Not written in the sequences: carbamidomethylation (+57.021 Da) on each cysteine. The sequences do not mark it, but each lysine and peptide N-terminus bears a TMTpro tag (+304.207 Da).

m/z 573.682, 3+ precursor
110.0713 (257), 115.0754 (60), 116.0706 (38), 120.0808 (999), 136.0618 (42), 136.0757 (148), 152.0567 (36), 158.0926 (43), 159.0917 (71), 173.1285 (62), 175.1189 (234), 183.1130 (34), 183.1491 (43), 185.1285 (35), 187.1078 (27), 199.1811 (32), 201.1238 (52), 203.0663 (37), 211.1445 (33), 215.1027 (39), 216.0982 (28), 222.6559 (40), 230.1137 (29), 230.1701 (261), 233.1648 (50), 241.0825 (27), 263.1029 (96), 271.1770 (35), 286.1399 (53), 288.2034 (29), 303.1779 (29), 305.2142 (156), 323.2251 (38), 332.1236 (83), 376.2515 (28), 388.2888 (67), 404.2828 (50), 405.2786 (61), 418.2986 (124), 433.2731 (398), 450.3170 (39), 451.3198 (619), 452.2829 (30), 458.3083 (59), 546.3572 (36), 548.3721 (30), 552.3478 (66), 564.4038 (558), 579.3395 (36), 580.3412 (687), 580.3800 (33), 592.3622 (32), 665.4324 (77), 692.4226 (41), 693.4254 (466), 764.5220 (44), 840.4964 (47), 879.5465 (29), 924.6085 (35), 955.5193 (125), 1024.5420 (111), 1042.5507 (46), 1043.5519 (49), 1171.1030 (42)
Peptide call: QFLFDSILK, probability 0.99
Mods: only the fixed ones
Molecular formula: C70[13C]14H133N13[15N]4O20
Calculated monoisotopic mass: 1718.0264 Da
Bond coverage: 8 of 8
Protein: Transcription elongation factor, mitochondrial (TEFM, Q96QE5)
Protein positions: 302-310
Taxon: Homo sapiens
Order not fixed by the main ion series: none
Marked peaks:
120.08	F immonium
173.13	int(SI-CO)
183.11	int(SI-H2O)
201.12	int(SI)
203.07	int(DS)
263.10	int(FD)
305.21	whole tag
405.28	a1
433.27	b1
451.32	y1
552.35	a2
564.40	y2
580.34	b2
665.43	a3
693.43	b3
764.52	y4
840.50	b4
879.55	y5
955.52	b5
1024.54	b6-H2O
1042.55	b6
1043.55	b6+i

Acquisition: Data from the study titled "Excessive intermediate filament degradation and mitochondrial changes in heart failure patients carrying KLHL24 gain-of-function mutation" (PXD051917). Sample species: Homo sapiens. Protein cleavage by trypsin. The instrument in this experiment was Orbitrap Exploris 480; ions were fragmented by HCD.